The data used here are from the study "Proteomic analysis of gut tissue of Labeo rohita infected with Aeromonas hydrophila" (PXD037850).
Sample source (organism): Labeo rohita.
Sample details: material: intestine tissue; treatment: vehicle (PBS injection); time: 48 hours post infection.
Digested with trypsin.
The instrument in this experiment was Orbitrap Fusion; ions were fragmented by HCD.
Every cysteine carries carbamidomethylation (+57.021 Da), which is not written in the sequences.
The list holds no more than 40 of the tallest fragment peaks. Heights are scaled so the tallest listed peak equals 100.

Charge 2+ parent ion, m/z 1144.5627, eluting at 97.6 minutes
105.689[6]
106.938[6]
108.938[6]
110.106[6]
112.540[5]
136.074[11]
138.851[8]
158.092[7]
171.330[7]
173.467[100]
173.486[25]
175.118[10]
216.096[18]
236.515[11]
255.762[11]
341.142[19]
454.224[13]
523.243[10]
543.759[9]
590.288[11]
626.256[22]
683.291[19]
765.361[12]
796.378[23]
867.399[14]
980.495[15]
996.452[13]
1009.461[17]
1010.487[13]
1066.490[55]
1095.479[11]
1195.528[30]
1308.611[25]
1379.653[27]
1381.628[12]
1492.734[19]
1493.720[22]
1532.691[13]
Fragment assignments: 175.118 y1+ | 1066.490 y9+ | 1195.528 y10+ | 1308.611 y11+ | 1379.653 y12+ | 1492.734 y13+ | 683.291 b6+ | 796.378 b7+ | 980.495 b9+ | 158.092 y1-NH3+ | 341.142 PDQ internal | 454.224 PDQL internal | 136.074 immonium Y
Proposed sequence: DNPDQLIIALEPEAASIYCR
Confidence: 90%
PTMs: only the fixed ones; Elemental formula: C99H158N26O34S; Error: -2.0 ppm; Intensity explained: 41%; Bond coverage: 7 of 19; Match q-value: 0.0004